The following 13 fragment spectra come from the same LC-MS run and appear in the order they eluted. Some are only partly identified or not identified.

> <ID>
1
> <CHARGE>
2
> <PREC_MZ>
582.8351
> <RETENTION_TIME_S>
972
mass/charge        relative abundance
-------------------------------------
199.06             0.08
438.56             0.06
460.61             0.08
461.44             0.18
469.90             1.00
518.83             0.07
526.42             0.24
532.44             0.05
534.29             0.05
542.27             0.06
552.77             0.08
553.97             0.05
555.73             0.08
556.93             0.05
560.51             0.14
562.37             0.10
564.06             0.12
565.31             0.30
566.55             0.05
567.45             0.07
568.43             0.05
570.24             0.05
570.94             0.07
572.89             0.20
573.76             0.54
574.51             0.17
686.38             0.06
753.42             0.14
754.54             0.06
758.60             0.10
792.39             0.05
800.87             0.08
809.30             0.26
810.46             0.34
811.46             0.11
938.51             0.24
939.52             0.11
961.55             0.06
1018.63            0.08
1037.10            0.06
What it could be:
#1 LIKGE(+57.02)KYEK - 0.55
#2 LIKGEK(+57.02)YEK - 0.10
These differ only in where the modification sits.
Ions assigned under the best match:
y(7)^2: 469.90
y(8)^2: 526.42
y(4): 567.45
parent-H2O^2: 573.76
y(5): 753.42
y(5) iso1: 754.54
y(6)-H2O: 792.39
y(6): 810.46
y(6) iso1: 811.46
y(7): 938.51
y(7) iso1: 939.52
b(8): 1018.63

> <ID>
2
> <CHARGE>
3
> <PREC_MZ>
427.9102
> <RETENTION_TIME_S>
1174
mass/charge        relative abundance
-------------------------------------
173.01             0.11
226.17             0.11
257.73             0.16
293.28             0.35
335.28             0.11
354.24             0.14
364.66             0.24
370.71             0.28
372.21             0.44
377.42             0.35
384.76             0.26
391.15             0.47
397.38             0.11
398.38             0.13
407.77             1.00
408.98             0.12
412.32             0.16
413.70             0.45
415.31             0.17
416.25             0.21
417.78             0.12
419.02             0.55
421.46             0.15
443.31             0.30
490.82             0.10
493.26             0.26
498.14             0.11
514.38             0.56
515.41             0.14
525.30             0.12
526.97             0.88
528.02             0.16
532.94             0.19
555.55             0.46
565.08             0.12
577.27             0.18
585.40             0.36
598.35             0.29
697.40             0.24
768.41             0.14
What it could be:
#1 (+43.01)-EEKPAVAAAPKK - 0.85
Mods: carbamylation on the N-terminus; Formula: C56H96N16O18; Calculated mass: 1280.7089 Da
Ions assigned:
b(1): 173.01
y(5)^2: 257.73
y(6)^2: 293.28
y(3)-H2O: 354.24
y(3): 372.21
b(7)^2: 384.76
y(4): 443.31
y(10)^2: 490.82
y(5): 514.38
y(5) iso1: 515.41
y(11)^2: 555.55
y(6): 585.40
b(5): 598.35
b(6): 697.40
b(7): 768.41

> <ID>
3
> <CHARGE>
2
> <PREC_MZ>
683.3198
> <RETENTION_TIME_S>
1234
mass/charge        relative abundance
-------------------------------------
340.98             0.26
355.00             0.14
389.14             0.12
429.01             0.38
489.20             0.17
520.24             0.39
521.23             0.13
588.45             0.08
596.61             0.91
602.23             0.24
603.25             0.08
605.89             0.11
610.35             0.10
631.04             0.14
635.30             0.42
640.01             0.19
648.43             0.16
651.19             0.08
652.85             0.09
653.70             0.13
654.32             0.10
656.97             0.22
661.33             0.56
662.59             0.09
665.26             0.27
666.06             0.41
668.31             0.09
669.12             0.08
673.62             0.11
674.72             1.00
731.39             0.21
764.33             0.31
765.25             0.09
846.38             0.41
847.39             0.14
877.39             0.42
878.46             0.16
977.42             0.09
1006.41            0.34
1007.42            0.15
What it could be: not identified

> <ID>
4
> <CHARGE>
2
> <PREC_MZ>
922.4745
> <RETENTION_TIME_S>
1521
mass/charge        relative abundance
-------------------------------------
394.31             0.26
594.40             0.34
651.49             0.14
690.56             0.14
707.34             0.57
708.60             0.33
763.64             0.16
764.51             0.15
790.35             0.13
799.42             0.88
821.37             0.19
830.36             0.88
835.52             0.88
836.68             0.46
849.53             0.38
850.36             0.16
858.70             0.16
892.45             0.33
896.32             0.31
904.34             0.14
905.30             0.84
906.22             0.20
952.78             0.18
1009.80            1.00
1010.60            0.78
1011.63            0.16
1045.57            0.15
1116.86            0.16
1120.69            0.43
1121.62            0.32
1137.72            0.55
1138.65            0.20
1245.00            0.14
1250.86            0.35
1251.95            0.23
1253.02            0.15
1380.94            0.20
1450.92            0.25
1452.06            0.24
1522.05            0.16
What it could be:
#1 GQHAAEIQPLAQSH(+57.02)ATK - 0.70
Ions assigned:
b(4): 394.31
b(6): 594.40
y(12)^2 or b(7)-NH3: 690.56
b(7): 707.34
b(14)^2: 763.64
y(7): 799.42
y(15)^2: 830.36
b(8): 835.52
b(8) iso1: 836.68
b(16)^2: 849.53
y(9): 1009.80
y(9) iso1: 1010.60
b(10): 1045.57
y(10)-NH3: 1120.69
y(10)-NH3 iso1: 1121.62
y(10): 1137.72
y(10) iso1: 1138.65
y(11): 1250.86
y(11) iso1: 1251.95
y(13): 1450.92
y(13) iso1: 1452.06
y(14): 1522.05

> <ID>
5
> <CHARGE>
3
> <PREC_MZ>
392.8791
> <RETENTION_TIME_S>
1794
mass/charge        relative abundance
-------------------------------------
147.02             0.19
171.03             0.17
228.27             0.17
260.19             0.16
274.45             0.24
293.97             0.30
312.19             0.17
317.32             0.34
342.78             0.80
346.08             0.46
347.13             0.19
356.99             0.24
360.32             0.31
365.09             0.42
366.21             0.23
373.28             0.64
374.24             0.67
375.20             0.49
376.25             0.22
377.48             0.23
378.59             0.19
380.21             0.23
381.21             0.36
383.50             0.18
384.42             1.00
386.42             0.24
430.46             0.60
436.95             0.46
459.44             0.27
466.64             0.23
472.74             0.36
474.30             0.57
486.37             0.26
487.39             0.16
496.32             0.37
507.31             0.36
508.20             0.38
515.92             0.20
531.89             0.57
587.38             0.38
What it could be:
#1 (+57.02)-KAC(+57.02)NC(+57.02)LLLK - 0.40
#2 K(+57.02)AC(+57.02)NC(+57.02)LLLK - 0.30
These differ only in where the modification sits.
Ions assigned under the best match:
y(1): 147.02
y(2): 260.19
b(5)^2: 346.08
y(3): 373.28
y(6)^2: 381.21
b(7)^2: 459.44
y(4): 486.37
y(8)^2: 496.32
b(8)^2: 515.92

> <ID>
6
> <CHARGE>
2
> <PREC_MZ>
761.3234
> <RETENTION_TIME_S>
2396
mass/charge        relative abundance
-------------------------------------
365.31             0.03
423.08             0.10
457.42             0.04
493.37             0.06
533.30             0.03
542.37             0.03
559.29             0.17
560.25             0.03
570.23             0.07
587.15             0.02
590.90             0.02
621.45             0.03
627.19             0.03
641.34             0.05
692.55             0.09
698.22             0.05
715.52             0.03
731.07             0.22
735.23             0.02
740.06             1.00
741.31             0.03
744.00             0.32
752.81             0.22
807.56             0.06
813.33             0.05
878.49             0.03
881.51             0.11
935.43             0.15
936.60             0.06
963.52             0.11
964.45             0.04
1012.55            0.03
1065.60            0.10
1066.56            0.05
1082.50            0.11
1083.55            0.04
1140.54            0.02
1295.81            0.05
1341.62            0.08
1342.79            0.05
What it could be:
#1 (+43.01)-HSGDFGADAQGAMSK - 0.90
Mods: carbamylation on the N-terminus; Formula: C61H92N20O24S; Calculated mass: 1520.6314 Da
Ions assigned:
y(3): 365.31
y(5): 493.37
a(5): 559.29
b(5): 587.15
y(6): 621.45
y(7): 692.55
b(7): 715.52
y(8): 807.56
y(9): 878.49
y(10): 935.43
y(10) iso1: 936.60
b(10)-NH3: 1012.55
y(11)-NH3: 1065.60
y(11)-NH3 iso1: 1066.56
y(11): 1082.50
y(11) iso1: 1083.55
b(12)-NH3: 1140.54
y(14): 1341.62
y(14) iso1: 1342.79

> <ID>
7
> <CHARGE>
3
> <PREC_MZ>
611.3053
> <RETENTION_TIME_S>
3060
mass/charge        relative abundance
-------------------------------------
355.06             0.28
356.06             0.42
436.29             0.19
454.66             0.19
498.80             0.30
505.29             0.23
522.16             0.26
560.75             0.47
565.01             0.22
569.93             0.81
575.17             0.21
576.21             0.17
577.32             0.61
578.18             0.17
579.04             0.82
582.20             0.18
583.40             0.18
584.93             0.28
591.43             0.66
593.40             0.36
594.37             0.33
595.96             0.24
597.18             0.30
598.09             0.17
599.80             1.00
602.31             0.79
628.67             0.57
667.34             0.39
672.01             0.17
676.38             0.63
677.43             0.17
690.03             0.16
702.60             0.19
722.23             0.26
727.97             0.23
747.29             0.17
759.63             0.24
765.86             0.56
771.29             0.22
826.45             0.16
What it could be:
#1 C(+57.02)LHPLASETFVSK(+43.01)DGK - 0.30
#2 C(+57.02)LHPLASETFVSKDGK(+43.01) - 0.10
These differ only in where the modification sits.
Ions assigned under the best match:
b(8)^2: 454.66
b(9)^2 or b(13)^3: 505.29
y(5): 577.32
y(5) iso1: 578.18
b(10)^2: 579.04
b(11)^2: 628.67
b(12)^2: 672.01
y(6): 676.38
y(6) iso1: 677.43

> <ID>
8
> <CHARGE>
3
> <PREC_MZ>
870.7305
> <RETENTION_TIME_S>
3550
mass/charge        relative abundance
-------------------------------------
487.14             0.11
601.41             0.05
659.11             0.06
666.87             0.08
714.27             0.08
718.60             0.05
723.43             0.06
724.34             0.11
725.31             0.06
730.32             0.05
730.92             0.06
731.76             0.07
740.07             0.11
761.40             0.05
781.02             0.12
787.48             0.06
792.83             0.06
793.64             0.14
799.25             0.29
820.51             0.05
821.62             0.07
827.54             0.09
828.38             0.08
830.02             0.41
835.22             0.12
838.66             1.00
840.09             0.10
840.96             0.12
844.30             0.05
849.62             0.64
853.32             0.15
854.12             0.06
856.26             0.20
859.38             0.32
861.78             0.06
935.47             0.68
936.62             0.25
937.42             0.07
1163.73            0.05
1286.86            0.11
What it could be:
#1 TDLNHENLKGGDDLDPNYVLSSR with a calcium ion in place of two protons (+37.947 Da); the site is not settled - 0.40
Ions assigned:
b(12)^2: 666.87
y(6) or b(13)^2: 724.34
b(14)^2: 781.02
y(7)-H2O: 820.51
b(15)^2 or y(7): 838.66
y(8): 935.47
y(8) iso1: 936.62
y(10): 1163.73

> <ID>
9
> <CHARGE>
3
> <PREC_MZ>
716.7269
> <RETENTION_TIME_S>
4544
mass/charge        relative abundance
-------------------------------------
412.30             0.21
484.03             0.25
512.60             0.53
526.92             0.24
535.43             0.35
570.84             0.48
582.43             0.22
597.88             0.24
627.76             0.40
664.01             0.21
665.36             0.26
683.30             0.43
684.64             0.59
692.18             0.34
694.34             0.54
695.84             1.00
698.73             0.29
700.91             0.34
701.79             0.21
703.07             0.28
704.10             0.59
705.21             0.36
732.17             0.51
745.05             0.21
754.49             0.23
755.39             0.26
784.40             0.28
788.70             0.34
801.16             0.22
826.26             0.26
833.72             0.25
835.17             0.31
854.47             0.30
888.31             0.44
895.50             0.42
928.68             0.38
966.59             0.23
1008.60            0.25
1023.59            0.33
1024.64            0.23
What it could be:
#1 (+57.02)-RAVEKLSVEALNSLTGEFK - 0.15
#2 RAVEK(+57.02)LSVEALNSLTGEFK - 0.15
#3 RAVE(+57.02)KLSVEALNSLTGEFK - 0.10
These differ only in where the modification sits.
Ions assigned under the best match:
b(9)^2: 535.43
b(10)^2: 570.84
b(11)^2: 627.76
b(12)^2: 684.64
y(6): 694.34
b(6) or y(14)^2: 754.49
b(14)^2: 784.40
b(15)^2: 835.17
b(16)-H2O^2: 854.47
y(8): 895.50
y(9): 1008.60

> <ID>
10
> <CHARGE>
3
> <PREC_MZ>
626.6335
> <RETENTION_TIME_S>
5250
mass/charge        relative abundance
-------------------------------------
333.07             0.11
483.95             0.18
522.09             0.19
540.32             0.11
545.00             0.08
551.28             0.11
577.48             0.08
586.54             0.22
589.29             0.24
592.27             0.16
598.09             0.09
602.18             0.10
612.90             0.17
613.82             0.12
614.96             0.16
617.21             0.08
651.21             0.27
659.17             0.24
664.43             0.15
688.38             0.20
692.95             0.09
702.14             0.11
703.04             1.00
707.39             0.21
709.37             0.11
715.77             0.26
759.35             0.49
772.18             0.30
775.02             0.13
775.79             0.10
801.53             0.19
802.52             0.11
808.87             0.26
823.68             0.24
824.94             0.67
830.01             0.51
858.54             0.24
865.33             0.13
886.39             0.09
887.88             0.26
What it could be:
#1 NFDDYM(+57.02)KSLGVGFATR - 0.15
#2 NFDDYMK(+57.02)SLGVGFATR - 0.10
#3 NFD(+57.02)DYMKSLGVGFATR - 0.05
#4 NFDD(+57.02)YMKSLGVGFATR - 0.05
These differ only in where the modification sits.
Ions assigned under the best match:
y(5): 551.28
b(9)^2: 586.54
b(10)^2: 614.96
b(11)^2: 664.43
b(12)^2: 692.95
y(7): 707.39
y(14)^2: 808.87

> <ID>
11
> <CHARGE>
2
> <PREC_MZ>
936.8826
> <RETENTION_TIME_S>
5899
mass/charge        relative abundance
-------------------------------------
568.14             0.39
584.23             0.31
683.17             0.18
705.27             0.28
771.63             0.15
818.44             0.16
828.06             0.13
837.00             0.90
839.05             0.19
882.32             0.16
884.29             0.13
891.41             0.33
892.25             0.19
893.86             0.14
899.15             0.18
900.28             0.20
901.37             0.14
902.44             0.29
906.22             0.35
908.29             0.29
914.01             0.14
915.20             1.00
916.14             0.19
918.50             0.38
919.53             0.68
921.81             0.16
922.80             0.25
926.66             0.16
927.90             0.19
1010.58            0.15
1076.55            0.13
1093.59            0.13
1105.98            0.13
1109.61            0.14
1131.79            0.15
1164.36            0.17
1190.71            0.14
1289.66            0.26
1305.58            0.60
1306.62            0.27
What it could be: unidentified

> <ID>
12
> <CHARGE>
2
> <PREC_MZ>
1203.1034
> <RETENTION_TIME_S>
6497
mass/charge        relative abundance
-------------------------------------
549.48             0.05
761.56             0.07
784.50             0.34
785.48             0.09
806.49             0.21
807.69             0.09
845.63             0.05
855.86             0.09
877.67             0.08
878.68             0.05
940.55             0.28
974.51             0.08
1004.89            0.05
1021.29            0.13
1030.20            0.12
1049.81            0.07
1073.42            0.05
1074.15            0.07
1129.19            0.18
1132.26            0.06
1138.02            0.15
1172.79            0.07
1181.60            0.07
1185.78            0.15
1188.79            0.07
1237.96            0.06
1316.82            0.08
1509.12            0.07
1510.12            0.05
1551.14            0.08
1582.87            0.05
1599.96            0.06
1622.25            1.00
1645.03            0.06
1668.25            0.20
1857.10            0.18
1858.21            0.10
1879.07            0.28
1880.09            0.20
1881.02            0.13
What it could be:
#1 ALNVEPDGTGLTC(+57.02)SLAPNILSQL with a sodium ion in place of a proton (+21.982 Da); the site is not settled - 0.40
Ions assigned:
b(5): 549.48
b(7): 761.56
y(7): 784.50
y(7) iso1: 785.48
y(8): 855.86
b(12)-H2O: 1172.79
y(12): 1316.82
b(15): 1551.14
y(16): 1645.03
y(18): 1857.10
y(18) iso1: 1858.21

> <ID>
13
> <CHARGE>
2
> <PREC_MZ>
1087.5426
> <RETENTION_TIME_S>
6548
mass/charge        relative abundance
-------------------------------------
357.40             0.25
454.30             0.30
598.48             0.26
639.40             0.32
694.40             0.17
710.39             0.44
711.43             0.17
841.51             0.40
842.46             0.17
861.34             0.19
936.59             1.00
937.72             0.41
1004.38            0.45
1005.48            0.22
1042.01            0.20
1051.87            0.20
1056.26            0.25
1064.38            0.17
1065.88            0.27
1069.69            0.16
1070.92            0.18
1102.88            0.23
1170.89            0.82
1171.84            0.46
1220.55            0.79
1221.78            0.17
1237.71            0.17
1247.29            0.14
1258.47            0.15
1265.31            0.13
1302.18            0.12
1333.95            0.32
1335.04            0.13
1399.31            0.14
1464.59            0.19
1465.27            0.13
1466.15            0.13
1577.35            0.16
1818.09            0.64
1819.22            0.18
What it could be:
#1 C(+57.02)N(-17.03)PVQGAMYSFPQIQLPLK - 0.55
#2 C(+57.02)NPVQ(-17.03)GAMYSFPQIQLPLK - 0.15
These differ only in where the modification sits.
Ions assigned under the best match:
y(3): 357.40
b(4): 454.30
y(5): 598.48
b(6): 639.40
b(7): 710.39
b(8): 841.51
b(8) iso1: 842.46
y(15)^2: 861.34
y(8): 936.59
y(8) iso1: 937.72
b(9): 1004.38
b(9) iso1: 1005.48
y(10): 1170.89
y(10) iso1: 1171.84
b(11)-H2O: 1220.55
y(11): 1333.95
y(11) iso1: 1335.04
b(16): 1818.09
b(16) iso1: 1819.22

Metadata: The sample is from Mus musculus. Conditions of this sample: strain: C57BL/6J; material: soleus muscle; treatment: hypergravity. Digestion enzyme: trypsin. Acquired on LTQ Orbitrap Elite. Low-resolution MS/MS; allow 0.5 m/z on fragment masses.